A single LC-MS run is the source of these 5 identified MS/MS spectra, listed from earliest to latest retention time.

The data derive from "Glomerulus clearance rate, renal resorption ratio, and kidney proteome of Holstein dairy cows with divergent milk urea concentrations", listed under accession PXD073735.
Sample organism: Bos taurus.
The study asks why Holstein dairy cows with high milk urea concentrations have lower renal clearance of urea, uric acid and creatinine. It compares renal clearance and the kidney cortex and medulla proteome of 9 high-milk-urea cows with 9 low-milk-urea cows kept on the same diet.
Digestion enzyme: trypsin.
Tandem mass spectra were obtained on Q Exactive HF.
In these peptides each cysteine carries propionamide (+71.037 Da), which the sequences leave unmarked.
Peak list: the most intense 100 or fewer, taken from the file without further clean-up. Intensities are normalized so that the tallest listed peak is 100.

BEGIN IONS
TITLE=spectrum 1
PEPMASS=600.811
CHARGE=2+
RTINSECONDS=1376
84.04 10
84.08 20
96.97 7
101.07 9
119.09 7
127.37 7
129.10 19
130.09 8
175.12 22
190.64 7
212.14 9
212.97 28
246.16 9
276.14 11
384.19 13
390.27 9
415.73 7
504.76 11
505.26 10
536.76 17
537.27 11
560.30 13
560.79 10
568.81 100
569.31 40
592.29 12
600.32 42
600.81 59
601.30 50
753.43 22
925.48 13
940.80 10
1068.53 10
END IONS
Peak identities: y1 +R at 175.12, y6 at 753.43, y8 +GD at 925.48, y9^2+ +M(ox) at 536.76, b2 +KM(ox) at 276.14, y9-CH4SO^2+ at 504.76, b2-CH4SO at 212.14, b4-CH4SO at 384.19, parent-CH4SO^2+ at 568.81, parent^2+ at 600.81, imm K-NH3 at 84.08, y9-CH4SO^2+ M+1 at 505.26, y9^2+ M+1 at 537.27, parent-CH4SO^2+ M+1 at 569.31
Peptide matches:
1) KM(ox)GDHLTNLR | 0.90
Modifications: oxidation on M2 | Intensity explained: 56% | Bond coverage: 4 of 9 | Neutral mass: 1199.607 Da

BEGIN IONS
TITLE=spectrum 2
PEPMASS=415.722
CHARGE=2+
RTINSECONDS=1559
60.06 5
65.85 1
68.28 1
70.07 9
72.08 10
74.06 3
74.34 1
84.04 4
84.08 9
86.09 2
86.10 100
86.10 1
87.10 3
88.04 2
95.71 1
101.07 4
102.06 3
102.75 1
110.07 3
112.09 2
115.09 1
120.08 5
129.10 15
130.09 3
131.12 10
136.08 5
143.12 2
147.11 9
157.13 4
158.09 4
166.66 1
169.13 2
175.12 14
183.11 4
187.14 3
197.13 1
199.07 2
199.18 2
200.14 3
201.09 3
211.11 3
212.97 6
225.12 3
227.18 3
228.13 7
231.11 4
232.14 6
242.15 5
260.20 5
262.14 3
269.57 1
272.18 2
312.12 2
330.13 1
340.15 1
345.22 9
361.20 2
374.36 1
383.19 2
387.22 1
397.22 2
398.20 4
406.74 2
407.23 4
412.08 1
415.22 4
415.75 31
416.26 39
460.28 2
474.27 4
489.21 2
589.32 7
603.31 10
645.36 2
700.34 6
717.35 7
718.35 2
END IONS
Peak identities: y1 +R at 175.12, y2 +G at 232.14, y3 +L at 345.22, y4 +E at 474.27, y5 +E at 603.31, y6 +N at 717.35, b2 +LN at 228.13, y1-NH3 at 158.09, b2-NH3 at 211.11, b3-NH3 at 340.15, a2 at 200.14, imm E-H2O at 84.04, imm L/I at 86.10, imm E at 102.06, imm R-NH3 at 112.09, imm L/I M+1 at 87.10, y6 M+1 at 718.35
Peptide matches:
1) LNEELGR | 0.99
Modifications: none | Intensity explained: 40% | Bond coverage: 6 of 6 | Neutral mass: 829.429 Da

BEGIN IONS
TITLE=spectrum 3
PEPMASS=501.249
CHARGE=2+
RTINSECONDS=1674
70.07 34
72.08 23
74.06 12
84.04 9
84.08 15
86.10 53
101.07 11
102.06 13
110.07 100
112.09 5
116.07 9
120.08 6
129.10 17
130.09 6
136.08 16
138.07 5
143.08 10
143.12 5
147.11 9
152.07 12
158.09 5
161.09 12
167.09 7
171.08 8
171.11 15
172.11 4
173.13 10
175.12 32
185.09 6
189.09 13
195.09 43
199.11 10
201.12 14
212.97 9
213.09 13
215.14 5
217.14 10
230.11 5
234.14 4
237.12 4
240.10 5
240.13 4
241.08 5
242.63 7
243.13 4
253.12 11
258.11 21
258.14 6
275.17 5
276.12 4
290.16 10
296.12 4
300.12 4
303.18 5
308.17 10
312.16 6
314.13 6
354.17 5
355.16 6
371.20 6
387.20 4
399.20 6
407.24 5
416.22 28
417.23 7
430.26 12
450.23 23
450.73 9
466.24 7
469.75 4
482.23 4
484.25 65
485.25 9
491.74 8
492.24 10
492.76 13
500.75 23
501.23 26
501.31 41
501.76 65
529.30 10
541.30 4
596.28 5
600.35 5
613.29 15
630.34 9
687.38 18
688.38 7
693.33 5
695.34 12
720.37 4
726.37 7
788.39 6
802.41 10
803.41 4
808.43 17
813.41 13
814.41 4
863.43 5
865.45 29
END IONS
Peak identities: y1 +R at 175.12, y3 +PD at 387.20, y4 +P at 484.25, y4^2+ at 242.63, y5 +E at 613.29, y6 +L at 726.37, y7 +S at 813.41, b2 +ST at 189.09, b3 +S at 276.12, y1-NH3 at 158.09, y4-H2O at 466.24, b2-H2O at 171.08, b3-H2O at 258.11, b4-H2O at 371.20, a2 at 161.09, parent-H2O^2+ at 492.24, imm P at 70.07, imm T at 74.06, imm E-H2O at 84.04, imm L/I at 86.10, imm E at 102.06, imm R-NH3 at 112.09, y4^2+ M+1 at 243.13, y4 M+1 at 485.25, y7 M+1 at 814.41
Peptide matches:
1) STSLEPPDR | 0.99
Modifications: none | Intensity explained: 29% | Bond coverage: 6 of 8 | Neutral mass: 1000.483 Da

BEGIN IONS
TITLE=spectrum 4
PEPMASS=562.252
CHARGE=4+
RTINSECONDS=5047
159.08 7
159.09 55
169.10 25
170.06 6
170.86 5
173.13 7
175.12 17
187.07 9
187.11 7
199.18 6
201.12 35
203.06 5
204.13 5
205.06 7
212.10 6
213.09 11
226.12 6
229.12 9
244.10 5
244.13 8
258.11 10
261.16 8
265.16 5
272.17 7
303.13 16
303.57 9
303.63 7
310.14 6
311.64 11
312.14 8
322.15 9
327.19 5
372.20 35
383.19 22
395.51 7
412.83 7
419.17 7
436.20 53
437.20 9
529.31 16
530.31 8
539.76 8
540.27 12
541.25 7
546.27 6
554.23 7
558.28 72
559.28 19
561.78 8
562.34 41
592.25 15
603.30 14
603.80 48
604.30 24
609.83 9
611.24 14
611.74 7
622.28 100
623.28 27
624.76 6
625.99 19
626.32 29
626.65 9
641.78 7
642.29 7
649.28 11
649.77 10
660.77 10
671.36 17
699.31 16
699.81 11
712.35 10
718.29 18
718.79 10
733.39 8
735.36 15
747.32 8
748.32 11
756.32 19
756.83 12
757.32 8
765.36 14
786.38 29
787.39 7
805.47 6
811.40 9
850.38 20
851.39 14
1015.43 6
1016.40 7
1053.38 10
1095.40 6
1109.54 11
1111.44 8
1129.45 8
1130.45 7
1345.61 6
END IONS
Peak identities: y1 +R at 175.12, y2 +M(ox) at 322.15, y3 +N at 436.20, y4 +W at 622.28, y4^2+ at 311.64, y5 +I at 735.36, y6 +D at 850.38, b2 +NP at 212.10, b10 at 1129.45, b12^2+ +PA at 649.28, b14^2+ +VD at 756.32, b17^3+ +IWN at 642.29, y3-CH4SO at 372.20, y3-NH3 at 419.17, y4-CH4SO at 558.28, y4-NH3^2+ at 303.13, y5-CH4SO at 671.36, b10-H2O at 1111.44, b14-H2O^2+ at 747.32, internal DPAV at 383.19, imm W at 159.09, y4-NH3^2+ M+1 at 303.63, y3 M+1 at 437.20, y4-CH4SO M+1 at 559.28, y4 M+1 at 623.28, b12^2+ M+1 at 649.77, b14^2+ M+1 at 756.83, y6 M+1 at 851.39, b10 M+1 at 1130.45
Peptide matches:
1) NPDSHGYDKDPAVDIWNM(ox)R | 0.99
Modifications: oxidation on M18 | Intensity explained: 45% | Bond coverage: 9 of 18 | Neutral mass: 2244.979 Da

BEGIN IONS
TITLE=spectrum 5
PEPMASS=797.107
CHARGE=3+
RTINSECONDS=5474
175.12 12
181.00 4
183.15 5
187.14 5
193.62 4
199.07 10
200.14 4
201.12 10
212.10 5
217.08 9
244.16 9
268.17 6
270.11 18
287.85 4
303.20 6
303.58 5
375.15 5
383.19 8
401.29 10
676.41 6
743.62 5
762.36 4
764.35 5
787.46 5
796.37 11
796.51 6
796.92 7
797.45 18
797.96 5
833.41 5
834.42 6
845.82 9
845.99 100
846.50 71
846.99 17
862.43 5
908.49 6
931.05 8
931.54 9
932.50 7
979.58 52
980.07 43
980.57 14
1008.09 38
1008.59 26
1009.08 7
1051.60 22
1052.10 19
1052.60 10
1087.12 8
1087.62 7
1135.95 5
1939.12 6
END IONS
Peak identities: y1 +R at 175.12, y3 +LL at 401.29, y11^2+ at 676.41, y14^2+ +PLE at 845.99, y16^2+ +GL at 931.05, y17^2+ +P at 979.58, y18^2+ +G at 1008.09, y19^2+ +S at 1051.60, y20^2+ +A at 1087.12, b2 +DT at 217.08, b4 +AS at 375.15, b2-H2O at 199.07, b3-H2O at 270.11, internal PGL at 268.17, y14^2+ M+1 at 846.50, y14^2+ M+2 at 846.99, y17^2+ M+1 at 980.07, y17^2+ M+2 at 980.57, y18^2+ M+1 at 1008.59, y19^2+ M+1 at 1052.10, y19^2+ M+2 at 1052.60, y20^2+ M+1 at 1087.62
Peptide matches:
1) DTASGPGLPLERPLQEVLDLLR | 0.90
Modifications: none | Intensity explained: 72% | Bond coverage: 9 of 21 | Neutral mass: 2388.299 Da